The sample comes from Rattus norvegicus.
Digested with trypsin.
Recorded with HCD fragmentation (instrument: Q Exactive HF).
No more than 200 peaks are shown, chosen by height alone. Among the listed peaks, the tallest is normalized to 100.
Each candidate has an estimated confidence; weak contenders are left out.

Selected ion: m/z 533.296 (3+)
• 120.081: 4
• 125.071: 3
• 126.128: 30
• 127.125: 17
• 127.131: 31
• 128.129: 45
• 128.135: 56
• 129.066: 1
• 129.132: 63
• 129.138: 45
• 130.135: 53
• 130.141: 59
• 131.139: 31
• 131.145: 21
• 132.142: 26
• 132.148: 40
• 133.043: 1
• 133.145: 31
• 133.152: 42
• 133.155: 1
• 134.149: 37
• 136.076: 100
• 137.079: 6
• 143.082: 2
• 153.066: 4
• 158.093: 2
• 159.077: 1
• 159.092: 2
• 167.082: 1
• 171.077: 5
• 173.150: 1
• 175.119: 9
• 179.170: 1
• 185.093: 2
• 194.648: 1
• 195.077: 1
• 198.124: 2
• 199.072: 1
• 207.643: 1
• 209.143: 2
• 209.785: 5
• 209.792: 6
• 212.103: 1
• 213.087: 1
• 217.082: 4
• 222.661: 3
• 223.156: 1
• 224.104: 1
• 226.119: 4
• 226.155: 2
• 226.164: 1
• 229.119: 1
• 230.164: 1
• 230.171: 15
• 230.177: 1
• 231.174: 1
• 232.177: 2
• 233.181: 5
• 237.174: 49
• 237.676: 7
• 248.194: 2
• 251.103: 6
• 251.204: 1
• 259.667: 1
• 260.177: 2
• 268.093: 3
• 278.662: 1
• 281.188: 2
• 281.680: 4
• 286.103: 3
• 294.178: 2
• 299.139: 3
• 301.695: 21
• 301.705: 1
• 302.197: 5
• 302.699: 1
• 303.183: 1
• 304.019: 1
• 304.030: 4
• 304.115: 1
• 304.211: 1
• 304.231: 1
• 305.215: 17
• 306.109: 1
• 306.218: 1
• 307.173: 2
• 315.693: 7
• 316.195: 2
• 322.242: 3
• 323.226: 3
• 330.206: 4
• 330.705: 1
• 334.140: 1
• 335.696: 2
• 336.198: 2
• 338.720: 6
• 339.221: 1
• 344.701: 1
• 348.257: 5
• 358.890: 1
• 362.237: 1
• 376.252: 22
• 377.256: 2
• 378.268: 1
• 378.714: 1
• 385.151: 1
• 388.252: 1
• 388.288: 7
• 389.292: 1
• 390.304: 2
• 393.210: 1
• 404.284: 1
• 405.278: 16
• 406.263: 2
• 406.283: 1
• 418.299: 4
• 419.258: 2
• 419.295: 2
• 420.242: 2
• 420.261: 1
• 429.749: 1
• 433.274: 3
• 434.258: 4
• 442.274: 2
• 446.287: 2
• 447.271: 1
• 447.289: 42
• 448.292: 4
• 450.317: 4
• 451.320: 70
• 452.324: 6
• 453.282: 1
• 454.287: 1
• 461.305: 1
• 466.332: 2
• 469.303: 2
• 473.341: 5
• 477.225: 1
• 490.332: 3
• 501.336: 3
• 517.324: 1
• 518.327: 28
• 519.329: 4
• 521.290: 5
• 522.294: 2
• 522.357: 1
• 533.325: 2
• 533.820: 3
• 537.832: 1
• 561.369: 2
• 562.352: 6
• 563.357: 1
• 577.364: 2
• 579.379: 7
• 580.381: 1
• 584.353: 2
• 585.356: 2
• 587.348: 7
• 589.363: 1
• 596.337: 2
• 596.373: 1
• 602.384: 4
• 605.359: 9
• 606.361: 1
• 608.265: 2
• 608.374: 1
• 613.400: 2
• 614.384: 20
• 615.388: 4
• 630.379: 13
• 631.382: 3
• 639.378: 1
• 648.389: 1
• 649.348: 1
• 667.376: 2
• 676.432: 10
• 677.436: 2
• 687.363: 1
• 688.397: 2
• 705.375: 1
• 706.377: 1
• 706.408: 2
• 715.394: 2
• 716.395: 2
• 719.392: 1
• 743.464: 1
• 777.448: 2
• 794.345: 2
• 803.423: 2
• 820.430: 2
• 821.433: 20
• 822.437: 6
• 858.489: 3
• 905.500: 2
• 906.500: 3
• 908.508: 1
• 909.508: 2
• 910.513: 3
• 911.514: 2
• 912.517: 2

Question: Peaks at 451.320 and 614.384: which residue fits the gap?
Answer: The distance between the peaks is 163.064, which fits the residue mass of tyrosine (Y), 163.063.

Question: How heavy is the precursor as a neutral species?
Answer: Using (m/z − 1.00728) × 3, the mass is 1596.866 Da.

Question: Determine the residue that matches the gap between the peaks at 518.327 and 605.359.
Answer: Taking the difference yields 87.032, in agreement with serine (S), residue mass 87.032.

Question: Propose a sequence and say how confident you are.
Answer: {"[TMTpro]-AAASTDYYK[TMTpro]": 0.99}

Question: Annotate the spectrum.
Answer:
tag reporter 126.128
tag reporter 127.125
tag reporter 127.131
tag reporter 128.129
tag reporter 128.135
tag reporter 129.132
tag reporter 129.138
tag reporter 130.135
tag reporter 130.141
tag reporter 131.139
tag reporter 131.145
tag reporter 132.142
tag reporter 132.148
tag reporter 133.145
tag reporter 133.152
tag reporter 133.155
tag reporter 134.149
immonium Y 136.076
immonium Y iso1 137.079
int AA 143.082
int AS 159.077
int TD-H2O 199.072
int TD 217.082
y1^2+ 226.164
int STD-H2O 286.103
int STD 304.115
tag ion 305.215
tag ion iso1 306.218
a1 348.257
b1 376.252
b1 iso1 377.256
a2 419.295
b2 447.289
b2 iso1 448.292
y1 451.320
y1 iso1 452.324
a3 490.332
b3 518.327
b3 iso1 519.329
a4 577.364
b4-H2O 587.348
y2-H2O 596.373
b4 605.359
b4 iso1 606.361
y2 614.384
y2 iso1 615.388
b5-H2O 688.397
b5 706.408
y3 777.448
b6-H2O 803.423
b6 821.433
b6 iso1 822.437

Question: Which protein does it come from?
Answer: Pyruvate dehydrogenase E1 component subunit alpha, somatic form, mitochondrial (Pdha1, P26284), residues 236 to 244; the same sequence is also encoded elsewhere (other genes: 1).

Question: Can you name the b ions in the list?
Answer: b1, b2, b3, b4, b5 and b6.